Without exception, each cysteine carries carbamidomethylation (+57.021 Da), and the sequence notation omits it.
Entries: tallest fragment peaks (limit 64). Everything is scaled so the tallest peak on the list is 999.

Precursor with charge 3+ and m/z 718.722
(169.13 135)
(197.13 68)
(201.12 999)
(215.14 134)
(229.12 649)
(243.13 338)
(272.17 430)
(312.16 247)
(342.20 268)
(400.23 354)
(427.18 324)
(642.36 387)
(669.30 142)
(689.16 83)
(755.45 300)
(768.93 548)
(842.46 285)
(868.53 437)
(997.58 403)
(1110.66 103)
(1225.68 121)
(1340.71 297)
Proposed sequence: DLIEFPVDDLELLK[GG]QPR - 0.99
Modifications: a diglycine remnant of ubiquitin on K14
Chemical formula: C97H156N24O31
Bond coverage: 13 of 16
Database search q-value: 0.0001
Protein: Dedicator of cytokinesis protein 6 (Dock6, Q8VDR9)
Assigned peaks: PV-CO internal 169.13, PV internal 197.13, a2 201.12, IE-CO internal 215.14, b2 229.12, IE internal 243.13, y2 272.17, PVD internal 312.16, b3 342.20, y3 400.23, PVDD internal 427.18, y4 642.36, PVDDLE internal 669.30, y5 755.45, y12²⁺ 768.93, y13²⁺ 842.46, y6 868.53, y7 997.58, y8 1110.66, y9 1225.68, y10 1340.71

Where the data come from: Derived from Mus musculus. Sample conditions: material: macrophages; treatment: vehicle (PBS); extract: K-ε-GG ubiquitin remnant peptide enrichment. Digestion was done with trypsin. Which instrument and fragmentation? Q Exactive and HCD.